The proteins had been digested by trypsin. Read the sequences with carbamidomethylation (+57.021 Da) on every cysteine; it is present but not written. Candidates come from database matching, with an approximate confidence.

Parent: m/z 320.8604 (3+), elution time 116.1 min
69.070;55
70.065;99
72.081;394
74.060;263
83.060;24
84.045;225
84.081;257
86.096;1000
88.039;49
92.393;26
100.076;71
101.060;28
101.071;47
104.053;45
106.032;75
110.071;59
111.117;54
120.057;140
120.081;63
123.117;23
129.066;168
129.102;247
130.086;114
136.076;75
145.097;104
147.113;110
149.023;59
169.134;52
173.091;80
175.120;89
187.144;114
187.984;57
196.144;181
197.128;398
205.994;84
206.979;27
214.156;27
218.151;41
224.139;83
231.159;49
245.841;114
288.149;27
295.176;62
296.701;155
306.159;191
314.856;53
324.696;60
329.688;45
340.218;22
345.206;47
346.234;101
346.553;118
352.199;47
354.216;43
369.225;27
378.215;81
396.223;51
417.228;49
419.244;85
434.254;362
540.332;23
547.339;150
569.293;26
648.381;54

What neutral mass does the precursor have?
Take the m/z, subtract 1.00728, multiply what remains by 3, and you get 959.559 Da.

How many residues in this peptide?
It has 8 residues.

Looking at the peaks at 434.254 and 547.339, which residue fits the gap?
Gap 113.085: leucine or isoleucine (L/I), residue mass 113.084.

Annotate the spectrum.
- y1 +K, 147.113
- y1²⁺, 74.060
- y3 +MR, 434.254
- y4 +I, 547.339
- y5 +T, 648.381
- y5²⁺, 324.696
- y1-H2O, 129.102
- y1-NH3, 130.086
- y3-NH3, 417.228
- b2-H2O, 224.139
- b3-H2O, 295.176
- b4-H2O, 396.223
- a1, 101.071
- a2, 214.156
- precursor-H2O³⁺, 314.856
- immonium Q-NH3, 84.045
- immonium K-NH3, 84.081
- immonium L/I, 86.096
- immonium M, 104.053

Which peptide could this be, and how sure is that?
QIATIMRK
ID confidence: confident

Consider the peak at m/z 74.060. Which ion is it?
At m/z 74.060 the ion is y1²⁺, which denotes the last residue (K), charge 2+.

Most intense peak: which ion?
The m/z 86.096 peak is immonium L/I, meaning the immonium ion of leucine or isoleucine.